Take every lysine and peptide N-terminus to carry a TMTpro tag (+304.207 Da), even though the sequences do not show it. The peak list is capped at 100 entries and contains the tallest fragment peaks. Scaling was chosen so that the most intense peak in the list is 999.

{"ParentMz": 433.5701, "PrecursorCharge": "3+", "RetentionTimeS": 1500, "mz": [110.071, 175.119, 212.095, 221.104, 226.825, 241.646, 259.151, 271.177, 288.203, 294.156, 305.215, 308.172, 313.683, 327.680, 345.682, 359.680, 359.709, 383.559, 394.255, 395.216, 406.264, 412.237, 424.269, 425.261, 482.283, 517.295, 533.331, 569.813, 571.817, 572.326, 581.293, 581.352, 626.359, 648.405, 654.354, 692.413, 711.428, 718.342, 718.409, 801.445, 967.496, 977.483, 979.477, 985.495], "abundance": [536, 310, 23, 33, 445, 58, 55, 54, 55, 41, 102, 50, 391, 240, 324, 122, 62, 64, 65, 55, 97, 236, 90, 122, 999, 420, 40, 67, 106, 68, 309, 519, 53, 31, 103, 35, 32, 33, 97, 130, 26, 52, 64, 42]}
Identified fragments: 175.12 is y(1) +R | 288.20 is y(2) +L | 425.26 is y(3) +H | 482.28 is y(4) +G | 241.65 is y(4)++ | 581.35 is y(5) +V | 718.41 is y(6) +H | 359.71 is y(6)++ | 581.29 is b(2) +EM(ox) | 359.68 is b(3)++ +H | 271.18 is y(2)-NH3 | 801.45 is y(7)-CH4SO | 517.30 is b(2)-CH4SO | 654.35 is b(3)-CH4SO | 406.26 is a(1) | 412.24 is p-CH4SO+++ | 294.16 is internal HVG | 308.17 is internal GHL | 110.07 is Imm-H | 305.22 is cleaved tag
Rank 1: EM(ox)HVGHLR
Posterior probability: 99%
Lower-ranked matches: none close
Molecular formula: C49[13C]7H92N16[15N]2O15S
Calculated monoisotopic mass: 1297.6886 Da
Error: -0.1 ppm
Cleavages seen: 6 of 7
Precursor neutral mass: 1297.688 Da

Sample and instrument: Cleaved with trypsin. For these measurements the instrument was Orbitrap Fusion Lumos.